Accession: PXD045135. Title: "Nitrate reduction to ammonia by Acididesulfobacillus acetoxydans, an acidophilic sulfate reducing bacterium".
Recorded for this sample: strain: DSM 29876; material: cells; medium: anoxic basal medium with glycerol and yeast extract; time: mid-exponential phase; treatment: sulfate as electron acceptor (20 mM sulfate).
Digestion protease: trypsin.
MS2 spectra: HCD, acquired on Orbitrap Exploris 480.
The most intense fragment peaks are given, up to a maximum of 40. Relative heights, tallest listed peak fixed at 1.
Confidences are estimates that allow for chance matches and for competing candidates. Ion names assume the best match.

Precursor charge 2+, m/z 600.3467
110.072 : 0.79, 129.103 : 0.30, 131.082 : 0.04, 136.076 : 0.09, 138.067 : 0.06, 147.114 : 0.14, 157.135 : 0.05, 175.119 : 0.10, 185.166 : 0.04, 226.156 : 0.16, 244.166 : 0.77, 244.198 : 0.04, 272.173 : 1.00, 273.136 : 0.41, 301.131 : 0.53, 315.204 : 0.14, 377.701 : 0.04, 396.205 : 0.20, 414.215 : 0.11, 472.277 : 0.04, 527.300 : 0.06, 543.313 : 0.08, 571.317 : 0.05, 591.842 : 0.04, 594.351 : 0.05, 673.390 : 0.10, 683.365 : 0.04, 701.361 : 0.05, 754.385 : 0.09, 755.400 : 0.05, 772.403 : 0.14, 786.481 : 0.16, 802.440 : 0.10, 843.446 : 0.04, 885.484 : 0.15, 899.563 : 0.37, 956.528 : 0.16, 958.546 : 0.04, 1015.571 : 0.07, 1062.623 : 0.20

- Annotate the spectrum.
  y1 147.114
y2 244.166
y3 315.204
y7 673.390
y8 786.481
y9 899.563
y10 1062.623
b2 301.131
b3 414.215
b4 527.300
b6 701.361
b7 772.403
b8 885.484
b9 956.528
y1-H2O 129.103
y2-H2O 226.156
b3-H2O 396.205
b7-H2O 754.385
b7-H2O++ 377.701
a2 273.136
H immonium 110.072
Y immonium 136.076

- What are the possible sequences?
  HYLLSSALAPK
Certainty: 99%
Close rivals: none close

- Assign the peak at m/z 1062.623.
  The ion y10 gives the peak at m/z 1062.623; it corresponds to the last 10 residues (YLLSSALAPK), charge 1+.